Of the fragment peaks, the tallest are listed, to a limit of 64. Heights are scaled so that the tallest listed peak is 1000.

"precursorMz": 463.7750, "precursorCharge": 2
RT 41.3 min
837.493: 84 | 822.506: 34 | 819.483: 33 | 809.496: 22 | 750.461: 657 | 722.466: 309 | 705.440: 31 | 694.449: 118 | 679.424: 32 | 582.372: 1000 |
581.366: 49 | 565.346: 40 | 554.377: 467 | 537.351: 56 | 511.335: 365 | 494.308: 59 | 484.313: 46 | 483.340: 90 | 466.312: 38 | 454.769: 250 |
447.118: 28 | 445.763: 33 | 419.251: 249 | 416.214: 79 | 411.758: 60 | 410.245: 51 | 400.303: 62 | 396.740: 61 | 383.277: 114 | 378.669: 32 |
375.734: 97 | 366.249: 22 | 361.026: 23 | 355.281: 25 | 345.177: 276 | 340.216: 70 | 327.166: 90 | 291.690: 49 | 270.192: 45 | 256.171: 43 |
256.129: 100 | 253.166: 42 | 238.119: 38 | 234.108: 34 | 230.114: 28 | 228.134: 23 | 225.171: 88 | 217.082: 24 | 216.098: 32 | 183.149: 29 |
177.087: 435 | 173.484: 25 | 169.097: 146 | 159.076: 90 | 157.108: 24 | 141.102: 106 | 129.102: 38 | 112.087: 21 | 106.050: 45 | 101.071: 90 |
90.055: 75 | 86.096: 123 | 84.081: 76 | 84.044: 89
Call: RLLQAPASA
Confidence in the match: 0.99
PTMs: none | Elemental formula: C40H71N13O12 | Monoisotopic mass: 925.5345 Da | Precursor mass error: +1.0 ppm | Explained intensity: 84% | Backbone bonds with an ion: 7 of 8 | Source protein: Reticulon-4 receptor-like 2 (RTN4RL2, Q86UN3) | Order taken from the database: R1-L2
Matched peaks:
837.493: 84 b8+ | 822.506: 34 unassigned | 819.483: 33 b8-H2O+ | 809.496: 22 a8+ | 750.461: 657 b7+ | 722.466: 309 a7+ | 705.440: 31 unassigned | 694.449: 118 unassigned | 679.424: 32 b6+ | 582.372: 1000 b5+ |
581.366: 49 unassigned | 565.346: 40 b5-NH3+ | 554.377: 467 a5+ | 537.351: 56 unassigned | 511.335: 365 b4+ | 494.308: 59 b4-NH3+ | 484.313: 46 unassigned | 483.340: 90 a4+ | 466.312: 38 unassigned | 454.769: 250 precursor-H2O++ |
447.118: 28 unassigned | 445.763: 33 unassigned | 419.251: 249 b8++ | 416.214: 79 y5+ | 411.758: 60 unassigned | 410.245: 51 b8-H2O++ | 400.303: 62 unassigned | 396.740: 61 unassigned | 383.277: 114 b3+ | 378.669: 32 unassigned |
375.734: 97 b7++ | 366.249: 22 b3-NH3+ | 361.026: 23 unassigned | 355.281: 25 a3+ | 345.177: 276 y4+ | 340.216: 70 b6++ | 327.166: 90 y4-H2O+ | 291.690: 49 b5++ | 270.192: 45 b2+ | 256.171: 43 b4++ |
256.129: 100 PAS internal | 253.166: 42 b2-NH3+ | 238.119: 38 PAS-H2O internal | 234.108: 34 unassigned | 230.114: 28 y3-H2O+ | 228.134: 23 unassigned | 225.171: 88 unassigned | 217.082: 24 unassigned | 216.098: 32 unassigned | 183.149: 29 unassigned |
177.087: 435 y2+ | 173.484: 25 unassigned | 169.097: 146 AP internal | 159.076: 90 y2-H2O+ | 157.108: 24 unassigned | 141.102: 106 AP-CO internal | 129.102: 38 unassigned | 112.087: 21 R-NH3 immonium | 106.050: 45 unassigned | 101.071: 90 Q immonium |
90.055: 75 y1+ | 86.096: 123 L/I immonium | 84.081: 76 unassigned | 84.044: 89 Q-NH3 immonium

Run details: The specimen is from Homo sapiens. The sample: run type: fraction series; strain: SK-N-MC expressing HLA-A*02:01; material: cells; health: Ewing sarcoma; treatment: interferon gamma; dose: 100 IU/mL; time: 24 h; extract: HLA class I peptides (bb7.2 immunoprecipitation); fraction: 3. Digestion: none; peptides measured without protease treatment. Fragment spectra were generated by HCD and measured on Orbitrap Fusion.